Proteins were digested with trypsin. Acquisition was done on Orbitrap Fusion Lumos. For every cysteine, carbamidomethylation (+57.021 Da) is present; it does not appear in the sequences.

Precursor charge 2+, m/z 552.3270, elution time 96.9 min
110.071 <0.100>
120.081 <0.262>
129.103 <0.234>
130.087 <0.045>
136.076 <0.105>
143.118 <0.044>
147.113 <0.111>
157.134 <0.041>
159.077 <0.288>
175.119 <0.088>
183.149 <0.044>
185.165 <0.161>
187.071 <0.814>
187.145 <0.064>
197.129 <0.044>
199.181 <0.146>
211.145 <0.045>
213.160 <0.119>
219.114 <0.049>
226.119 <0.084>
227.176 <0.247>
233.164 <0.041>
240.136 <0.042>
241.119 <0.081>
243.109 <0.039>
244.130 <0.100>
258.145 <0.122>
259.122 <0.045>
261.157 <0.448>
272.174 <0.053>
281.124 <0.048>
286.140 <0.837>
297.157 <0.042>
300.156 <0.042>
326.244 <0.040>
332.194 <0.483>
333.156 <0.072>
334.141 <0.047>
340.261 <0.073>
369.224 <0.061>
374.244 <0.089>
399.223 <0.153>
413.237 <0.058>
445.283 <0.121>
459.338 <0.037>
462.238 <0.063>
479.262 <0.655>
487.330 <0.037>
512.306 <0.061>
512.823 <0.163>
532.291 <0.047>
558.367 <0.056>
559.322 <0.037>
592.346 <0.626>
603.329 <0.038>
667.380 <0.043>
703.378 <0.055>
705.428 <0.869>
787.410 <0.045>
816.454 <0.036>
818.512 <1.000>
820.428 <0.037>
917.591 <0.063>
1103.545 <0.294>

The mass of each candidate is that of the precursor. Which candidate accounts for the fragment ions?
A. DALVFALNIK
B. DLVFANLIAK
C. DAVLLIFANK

C. b and y ions that find a matching peak: 9 for A, 2 for B and 12 for C.

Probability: 99%
Labelled peaks:
120.08,immonium F
129.10,y1-H2O
130.09,y1-NH3
147.11,y1
159.08,a2
185.17,int(VL-CO)
187.07,b2
199.18,int(LL-CO)
213.16,int(VL)
219.11,int(FA)
227.18,int(LL)
244.13,y2-NH3
258.15,a3
261.16,y2
286.14,b3
326.24,int(VLL)
332.19,y3
333.16,int(FAN)
340.26,int(LLI)
374.24,int(LIF)
399.22,b4
445.28,int(LIFA)
462.24,y4-NH3
479.26,y4
487.33,int(LLIF)
512.31,b5
592.35,y5
705.43,y6
818.51,y7
917.59,y8